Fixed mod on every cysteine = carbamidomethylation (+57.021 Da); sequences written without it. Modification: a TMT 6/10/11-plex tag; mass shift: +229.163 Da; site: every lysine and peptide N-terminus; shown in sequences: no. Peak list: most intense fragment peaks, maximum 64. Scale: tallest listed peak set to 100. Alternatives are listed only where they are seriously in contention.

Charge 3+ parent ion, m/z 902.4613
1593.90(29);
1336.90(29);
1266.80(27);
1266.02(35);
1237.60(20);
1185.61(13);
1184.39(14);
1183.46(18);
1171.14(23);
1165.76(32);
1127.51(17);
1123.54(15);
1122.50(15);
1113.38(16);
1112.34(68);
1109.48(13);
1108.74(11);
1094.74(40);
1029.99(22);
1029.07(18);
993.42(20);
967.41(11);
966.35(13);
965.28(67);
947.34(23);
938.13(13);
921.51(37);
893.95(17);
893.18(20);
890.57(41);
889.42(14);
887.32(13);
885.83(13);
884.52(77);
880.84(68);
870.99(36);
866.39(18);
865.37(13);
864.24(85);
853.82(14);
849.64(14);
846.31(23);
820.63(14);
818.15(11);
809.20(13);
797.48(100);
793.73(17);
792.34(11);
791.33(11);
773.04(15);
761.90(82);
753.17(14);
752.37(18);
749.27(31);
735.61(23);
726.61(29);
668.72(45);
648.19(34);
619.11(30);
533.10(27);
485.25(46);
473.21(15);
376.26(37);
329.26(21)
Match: VGVGPLQLEDVDAAFTDTDCVVR, 0.99
Modifications: only the fixed ones; Explained intensity: 56%; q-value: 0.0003; Observed mass: 2704.362 Da
Fragment annotation:
533.10  y4
648.19  y5
749.27  y6
864.24  y7
965.28  y8
1112.34  y9
1183.46  y10
329.26  b1
485.25  b3
752.37  b6
993.42  b8
1122.50  b9
1237.60  b10
668.72  b11++
726.61  b12++
761.90  b13++
1593.90  b14
797.48  b14++
870.99  b15++
921.51  b16++
1029.99  b18++
1266.02  b22++
846.31  y7-H2O
947.34  y8-H2O
865.37  y7 iso1
966.35  y8 iso1
1113.38  y9 iso1
1184.39  y10 iso1

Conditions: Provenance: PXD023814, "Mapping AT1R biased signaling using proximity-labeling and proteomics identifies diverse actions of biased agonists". The analysed material came from Homo sapiens. Experimental condition: material: cells (streptavidin-enriched proximity-labeled proteins); genotype: doxycycline-inducible AT1R-APEX overexpression; extract: biotin-streptavidin enrichment; method: TMT multiplexed labeling, Orbitrap. enzyme=trypsin. The method of fragmentation was CID. Low-resolution MS/MS; allow 0.5 m/z on fragment masses.